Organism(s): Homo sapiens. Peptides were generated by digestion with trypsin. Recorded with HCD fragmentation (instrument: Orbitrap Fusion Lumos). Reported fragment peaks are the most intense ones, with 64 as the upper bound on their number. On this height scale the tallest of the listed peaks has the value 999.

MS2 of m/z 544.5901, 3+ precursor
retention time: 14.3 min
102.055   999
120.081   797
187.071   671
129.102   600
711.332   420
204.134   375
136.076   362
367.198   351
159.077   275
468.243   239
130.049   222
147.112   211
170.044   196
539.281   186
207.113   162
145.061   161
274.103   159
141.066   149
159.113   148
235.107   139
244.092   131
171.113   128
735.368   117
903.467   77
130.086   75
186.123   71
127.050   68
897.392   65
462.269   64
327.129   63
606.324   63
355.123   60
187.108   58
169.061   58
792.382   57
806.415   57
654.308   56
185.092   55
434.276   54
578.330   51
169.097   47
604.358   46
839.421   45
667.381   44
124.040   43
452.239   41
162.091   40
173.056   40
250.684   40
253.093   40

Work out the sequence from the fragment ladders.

The 3+ precursor at m/z 544.5901 corresponds to a neutral mass of 1630.748 Da.

y-ion series, C-terminus onward, starting at 19.018 (water plus a proton):
y1 147.112: +128.094 = K
y2 204.134: +57.022 = G
y3 367.198: +163.064 = Y
y4 468.243: +101.045 = T
y5 539.281: +71.038 = A
y6 654.308: +115.027 = D
y7 711.332: +57.024 = G
y? 897.392: +186.060 = a gap that fits W, or A + D, or E + G (order open)
From the final y ion to the whole peptide (MH+): 734.36 = a gap that this step does not resolve

b-ion series, N-terminus onward, starting at 1.007 (a proton):
b? 462.269: +461.262 = a gap that this step does not resolve
b? 606.324: +144.055 = a gap that fits G + S (order open)
b? 735.368: +129.044 = E
b? 792.382: +57.014 = G

Between the cleavages of b 792.382 and y 711.332, by the precursor mass: 129.05 = E

Combined: [461.262][144.055]EGEGDATYGK. These steps give only the mass of each gap.

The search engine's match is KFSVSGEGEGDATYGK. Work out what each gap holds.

Gap 461.262 -> KFSV (461.264)
Gap 144.055 -> SG (144.053)
Total: 1630.747 Da calculated, 1630.748 Da from the precursor.

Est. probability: 99%
Identified fragments: 102.055 [Imm-E] | 120.081 [Imm-F] | 127.050 [int. SG-H2O] | 129.102 [y1-H2O] | 130.086 [y1-NH3] | 136.076 [Imm-Y] | 145.061 [int. SG] | 147.112 [y1] | 159.077 [int. GE-CO] | 169.061 [int. GE-H2O] | 173.056 [int. GD] | 186.123 [y2-H2O] | 187.071 [int. GE] | 187.108 [y2-NH3] | 204.134 [y2] | 207.113 [int. FS-CO] | 235.107 [int. FS] | 244.092 [int. GEG] | 274.103 [int. SGE] | 367.198 [y3] | 434.276 [a4] | 462.269 [b4] | 468.243 [y4] | 539.281 [y5] | 578.330 [a6] | 606.324 [b6] | 654.308 [y6] | 711.332 [y7] | 735.368 [b7] | 792.382 [b8] | 897.392 [y9]